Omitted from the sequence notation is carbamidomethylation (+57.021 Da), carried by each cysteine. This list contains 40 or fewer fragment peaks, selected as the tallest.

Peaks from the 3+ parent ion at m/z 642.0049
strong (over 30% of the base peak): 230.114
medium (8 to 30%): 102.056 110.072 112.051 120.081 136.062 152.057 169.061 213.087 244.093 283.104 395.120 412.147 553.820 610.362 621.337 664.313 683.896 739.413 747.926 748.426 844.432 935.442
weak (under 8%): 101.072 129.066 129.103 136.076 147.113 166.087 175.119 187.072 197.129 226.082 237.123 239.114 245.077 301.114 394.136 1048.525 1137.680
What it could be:
1. EGNEQFIDAANIIKHPK, 0.90
Formula: C85H134N24O27
Calculated mass: 1922.9850 Da
Precursor error: +4.1 ppm
Share of listed intensity explained: 50%
Backbone bonds with an ion: 7 of 16
Protein's organism: Mus musculus
Specificity: one end was not made by the enzyme
Order not fixed by the main ion series: E1-G2, D8-P16
Peak identities:
147.11 → y1
553.82 → y10^2+
610.36 → y11^2+
683.90 → y12^2+
747.93 → y13^2+
187.07 → b2
301.11 → b3
129.10 → y1-H2O
739.41 → y13-NH3^2+
169.06 → b2-H2O
283.10 → b3-H2O
412.15 → b4-H2O
102.06 → a1
226.08 → NE-H2O internal
244.09 → NE internal
101.07 → Q immonium
110.07 → H immonium
120.08 → F immonium
748.43 → y13^2+ isotope

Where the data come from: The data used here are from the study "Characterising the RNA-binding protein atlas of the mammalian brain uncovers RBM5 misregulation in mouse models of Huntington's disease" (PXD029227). Sample from Mus musculus. Sample conditions: material: brain hemisphere dissociated cells; genotype: wild type (R6/2 littermate); treatment: UV cross-linked (254 nm); extract: oligo(dT) pull-down of RNA-bound peptides; method: Q Exactive HF, C18 nanoLC, DDA. The proteins were cleaved with trypsin. Fragmentation = HCD.